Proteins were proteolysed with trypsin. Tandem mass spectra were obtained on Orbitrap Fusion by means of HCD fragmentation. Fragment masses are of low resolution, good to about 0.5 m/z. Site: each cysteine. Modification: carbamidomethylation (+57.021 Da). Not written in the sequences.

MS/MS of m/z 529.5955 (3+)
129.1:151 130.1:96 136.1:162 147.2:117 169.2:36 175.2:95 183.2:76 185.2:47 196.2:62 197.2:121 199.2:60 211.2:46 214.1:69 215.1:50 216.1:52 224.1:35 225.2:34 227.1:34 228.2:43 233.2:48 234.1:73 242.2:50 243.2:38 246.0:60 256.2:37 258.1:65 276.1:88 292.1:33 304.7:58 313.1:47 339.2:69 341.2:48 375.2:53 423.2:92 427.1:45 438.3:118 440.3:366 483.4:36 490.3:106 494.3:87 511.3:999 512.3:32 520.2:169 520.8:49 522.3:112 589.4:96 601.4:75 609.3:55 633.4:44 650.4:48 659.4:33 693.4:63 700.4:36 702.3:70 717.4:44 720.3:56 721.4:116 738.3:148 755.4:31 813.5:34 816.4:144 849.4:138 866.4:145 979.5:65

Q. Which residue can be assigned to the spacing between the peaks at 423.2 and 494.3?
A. The observed gap, 71.1, agrees with the residue mass of alanine (A), 71.0.

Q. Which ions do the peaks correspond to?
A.
m/z 129.1: a1 or y1-H2O
m/z 147.2: y1
m/z 228.2: b2
m/z 256.2: b5++
m/z 258.1: y2-H2O
m/z 276.1: y2
m/z 423.2: y3
m/z 440.3: b4
m/z 494.3: y4
m/z 511.3: b5
m/z 512.3: b5 iso1
m/z 609.3: y5
m/z 721.4: b7
m/z 738.3: y6
m/z 849.4: b8 or y7-NH3
m/z 866.4: y7
m/z 979.5: y8

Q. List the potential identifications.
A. RAPDAPLQEDAFEK
How sure: high, 99%

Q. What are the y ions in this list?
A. y1, y2, y3, y4, y5, y6, y7 and y8.

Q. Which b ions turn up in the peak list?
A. b2, b4, b5 and b7.